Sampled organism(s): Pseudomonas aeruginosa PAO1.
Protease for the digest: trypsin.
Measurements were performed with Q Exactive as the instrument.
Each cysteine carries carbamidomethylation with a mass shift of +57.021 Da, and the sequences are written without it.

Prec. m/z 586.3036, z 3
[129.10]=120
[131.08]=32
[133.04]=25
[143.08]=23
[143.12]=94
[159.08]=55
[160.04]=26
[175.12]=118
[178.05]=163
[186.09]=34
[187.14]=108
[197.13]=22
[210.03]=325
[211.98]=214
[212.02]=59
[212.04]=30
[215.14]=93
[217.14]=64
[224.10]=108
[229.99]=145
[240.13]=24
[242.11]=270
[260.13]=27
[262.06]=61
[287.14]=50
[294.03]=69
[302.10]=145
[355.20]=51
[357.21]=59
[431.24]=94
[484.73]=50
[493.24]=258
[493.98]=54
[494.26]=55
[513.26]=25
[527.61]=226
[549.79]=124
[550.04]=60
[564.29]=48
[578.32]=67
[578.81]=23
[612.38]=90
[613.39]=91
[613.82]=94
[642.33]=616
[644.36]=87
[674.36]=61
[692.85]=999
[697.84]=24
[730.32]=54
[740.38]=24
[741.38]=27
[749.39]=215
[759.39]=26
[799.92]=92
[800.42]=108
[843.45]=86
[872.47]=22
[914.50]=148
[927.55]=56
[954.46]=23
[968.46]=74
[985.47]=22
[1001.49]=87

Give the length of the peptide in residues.
Residue count: 17.

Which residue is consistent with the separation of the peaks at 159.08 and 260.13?
Here the gap is 101.05, a match for threonine (T) with its residue mass of 101.05.

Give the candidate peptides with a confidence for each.
ASTLTGQIPGERDAQGR [99%]

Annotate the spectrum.
131.08 = a2; 159.08 = b2; 175.12 = y1; 186.09 = internal GQ; 187.14 = internal TL-CO; 197.13 = internal TL-H2O; 215.14 = internal TL; 242.11 = b3-H2O; 260.13 = b3; 287.14 = internal TGQ; 355.20 = b4-H2O; 431.24 = y4; 484.73 = y9-NH3++; 493.24 = y9++; 513.26 = b6-H2O; 549.79 = y10++; 613.82 = y11++; 642.33 = y12++; 692.85 = y13++; 740.38 = y14-H2O++; 749.39 = y14++; 799.92 = y15++; 800.42 = y15++ M+1; 843.45 = y16++; 968.46 = y9-NH3; 985.47 = y9

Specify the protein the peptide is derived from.
FAD/NAD(P)-binding domain-containing protein (PA2691, Q9I0F1), residues 255 to 271.